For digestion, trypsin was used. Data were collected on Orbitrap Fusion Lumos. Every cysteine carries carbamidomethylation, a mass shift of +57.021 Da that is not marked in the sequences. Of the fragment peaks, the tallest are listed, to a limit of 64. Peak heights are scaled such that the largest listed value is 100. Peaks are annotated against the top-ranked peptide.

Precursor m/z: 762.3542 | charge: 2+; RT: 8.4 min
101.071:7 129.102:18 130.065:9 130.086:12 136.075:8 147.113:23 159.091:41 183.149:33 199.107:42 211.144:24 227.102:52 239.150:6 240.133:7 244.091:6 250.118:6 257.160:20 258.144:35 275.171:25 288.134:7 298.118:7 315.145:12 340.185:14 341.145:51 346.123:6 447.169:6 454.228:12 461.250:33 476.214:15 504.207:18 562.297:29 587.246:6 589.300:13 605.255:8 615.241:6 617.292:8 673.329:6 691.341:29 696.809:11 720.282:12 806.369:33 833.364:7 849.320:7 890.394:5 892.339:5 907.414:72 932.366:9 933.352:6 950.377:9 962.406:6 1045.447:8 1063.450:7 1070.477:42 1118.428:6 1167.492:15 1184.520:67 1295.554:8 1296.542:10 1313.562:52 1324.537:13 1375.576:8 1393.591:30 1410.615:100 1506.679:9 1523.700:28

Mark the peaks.
101.071: immonium Q | 129.102: y1-H2O | 130.086: y1-NH3 | 136.075: immonium Y | 147.113: y1 | 159.091: immonium W | 183.149: a2 | 199.107: PE-CO internal | 211.144: b2 | 227.102: PE internal | 244.091: EN internal | 257.160: y2-H2O | 258.144: y2-NH3 | 275.171: y2 | 288.134: TW internal | 315.145: WQ internal | 340.185: b3 | 341.145: PEN internal | 346.123: TDE internal | 447.169: TDET internal | 454.228: b4 | 461.250: y3 | 504.207: PENY internal | 562.297: y4 | 589.300: a5 | 605.255: PENYT internal | 617.292: b5 | 673.329: y5-H2O | 691.341: y5 | 696.809: y11-H2O^2 | 720.282: PENYTD internal | 806.369: y6 | 833.364: b7 | 890.394: y7-NH3 | 907.414: y7 | 962.406: b8 | 1045.447: b9-H2O | 1063.450: b9 | 1070.477: y8 | 1167.492: y9-NH3 | 1184.520: y9 | 1295.554: y10-H2O | 1296.542: y10-NH3 | 1313.562: y10 | 1393.591: y11-NH3 | 1410.615: y11 | 1523.700: precursor

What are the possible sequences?
LPENYTDETWQK (confidence 99%)

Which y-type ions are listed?
y1, y2, y3, y4, y5, y6, y7, y8, y9, y10 and y11.

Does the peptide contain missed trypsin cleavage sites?
No missed cleavages.

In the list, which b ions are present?
b2, b3, b4, b5, b7, b8 and b9.

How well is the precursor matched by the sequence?
Expected m/z 762.3543; deviation -0.1 ppm.